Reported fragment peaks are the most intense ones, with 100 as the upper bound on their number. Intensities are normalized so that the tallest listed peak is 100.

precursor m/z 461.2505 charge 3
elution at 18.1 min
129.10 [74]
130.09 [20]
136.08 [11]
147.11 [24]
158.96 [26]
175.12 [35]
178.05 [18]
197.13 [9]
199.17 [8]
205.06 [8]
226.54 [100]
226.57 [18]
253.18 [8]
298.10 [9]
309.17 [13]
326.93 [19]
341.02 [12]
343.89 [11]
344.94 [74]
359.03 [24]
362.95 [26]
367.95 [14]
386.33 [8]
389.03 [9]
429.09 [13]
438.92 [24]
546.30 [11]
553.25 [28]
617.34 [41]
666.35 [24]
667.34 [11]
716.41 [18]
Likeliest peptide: HC[Carbamidomethyl]VVGIVANEKR
Estimated confidence: 99%
Cleavages seen: 6 of 11
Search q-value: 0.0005
Precursor neutral mass: 1380.730 Da
Order not shown by the fragments: H1-C2, V3-G5, N9-K11
Fragment annotation: [(617.34, "y_5"), (175.12, "y_1"), (553.25, "b_5"), (666.35, "b_6"), (716.41, "y_6"), (309.17, "y_5²⁺"), (546.30, "y_4"), (298.10, "b_2")]

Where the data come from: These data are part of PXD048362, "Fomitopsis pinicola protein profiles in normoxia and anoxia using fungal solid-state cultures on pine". The sample was prepared from Fomitopsis pinicola. Enzyme used for proteolysis: trypsin. Measured on Orbitrap Exploris 480.